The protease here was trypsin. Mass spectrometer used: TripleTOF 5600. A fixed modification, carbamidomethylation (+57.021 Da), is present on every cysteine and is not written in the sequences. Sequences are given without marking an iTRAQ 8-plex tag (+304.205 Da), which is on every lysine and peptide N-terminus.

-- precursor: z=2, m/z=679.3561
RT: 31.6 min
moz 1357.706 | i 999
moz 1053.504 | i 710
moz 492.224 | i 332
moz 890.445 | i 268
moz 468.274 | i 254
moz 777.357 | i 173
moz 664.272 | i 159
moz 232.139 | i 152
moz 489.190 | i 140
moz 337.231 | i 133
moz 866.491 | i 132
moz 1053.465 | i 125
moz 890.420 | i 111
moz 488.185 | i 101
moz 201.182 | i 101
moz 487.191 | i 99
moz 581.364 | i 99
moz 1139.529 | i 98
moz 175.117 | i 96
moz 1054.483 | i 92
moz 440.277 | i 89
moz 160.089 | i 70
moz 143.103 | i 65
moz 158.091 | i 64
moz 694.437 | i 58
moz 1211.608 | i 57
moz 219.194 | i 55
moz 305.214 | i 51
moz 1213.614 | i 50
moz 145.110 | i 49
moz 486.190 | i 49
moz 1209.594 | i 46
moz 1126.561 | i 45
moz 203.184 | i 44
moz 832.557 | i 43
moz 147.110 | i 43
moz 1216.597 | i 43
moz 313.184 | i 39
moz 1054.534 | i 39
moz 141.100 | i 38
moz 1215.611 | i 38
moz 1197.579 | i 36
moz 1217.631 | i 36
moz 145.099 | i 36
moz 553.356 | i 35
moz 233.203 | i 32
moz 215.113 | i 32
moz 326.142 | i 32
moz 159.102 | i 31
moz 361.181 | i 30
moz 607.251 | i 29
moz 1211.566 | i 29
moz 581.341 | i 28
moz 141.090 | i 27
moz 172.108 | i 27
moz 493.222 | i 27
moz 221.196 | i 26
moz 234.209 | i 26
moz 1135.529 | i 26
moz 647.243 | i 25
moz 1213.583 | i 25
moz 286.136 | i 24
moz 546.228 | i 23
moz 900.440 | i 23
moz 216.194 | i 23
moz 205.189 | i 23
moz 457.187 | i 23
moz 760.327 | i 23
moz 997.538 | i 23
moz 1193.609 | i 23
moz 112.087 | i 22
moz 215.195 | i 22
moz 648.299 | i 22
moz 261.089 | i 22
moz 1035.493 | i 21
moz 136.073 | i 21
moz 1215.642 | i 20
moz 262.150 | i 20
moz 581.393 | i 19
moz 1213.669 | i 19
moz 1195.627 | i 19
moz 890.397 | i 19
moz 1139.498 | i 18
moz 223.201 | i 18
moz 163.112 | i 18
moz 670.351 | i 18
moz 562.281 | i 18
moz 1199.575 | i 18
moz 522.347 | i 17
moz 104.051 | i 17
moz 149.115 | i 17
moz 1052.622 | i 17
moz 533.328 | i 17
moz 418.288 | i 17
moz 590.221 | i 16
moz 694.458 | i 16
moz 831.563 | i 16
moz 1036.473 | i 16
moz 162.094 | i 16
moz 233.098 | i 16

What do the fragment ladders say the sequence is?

The neutral mass of the precursor (m/z 679.3561, 2+) is 1356.698 Da.

y series from the C-terminal end, starting value H2O + H+ (19.018):
y1 175.117: +156.099 = R
y2 232.139: +57.022 = G
y3 361.181: +129.042 = E
y4 492.224: +131.043 = M
y5 607.251: +115.027 = D
y6 664.272: +57.021 = G
y7 777.357: +113.085 = L/I
y8 890.445: +113.088 = L/I
Gap between the last y ion and the whole peptide (MH+): 467.26 = Y with the terminal +304.21

b ladder (N-terminus first), start = proton (1.007):
b1 468.274: +467.267 = Y with the terminal +304.21
b2 581.364: +113.090 = L/I
b3 694.437: +113.073 = L/I
b5 866.491: +172.054 = tentatively D + G, order unknown
b6 997.538: +131.047 = M
b7 1126.561: +129.023 = E
Between the last b ion and the whole peptide (MH+ - H2O): 213.13 = tentatively G + R, order unknown

The matched peptide is YLLGDMEGR, calculated mass 1356.701 Da. The mass differences alone cannot distinguish L from I.

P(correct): 99%
Fragment matches: immonium M at 104.051 | immonium R-NH3 at 112.087 | immonium Y at 136.073 | y1-NH3 at 158.091 | y1 at 175.117 | y2-NH3 at 215.113 | y2 at 232.139 | tag ion at 305.214 | y3 at 361.181 | a1 at 440.277 | b1 at 468.274 | y4 at 492.224 | a2 at 553.356 | b2 at 581.364 | y5-NH3 at 590.221 | y5 at 607.251 | y6-NH3 at 647.243 | y6 at 664.272 | parent-H2O(2+) at 670.351 | b3 at 694.437 | y7-NH3 at 760.327 | y7 at 777.357 | b5 at 866.491 | y8 at 890.445 | b6 at 997.538 | b7 at 1126.561 | parent at 1357.706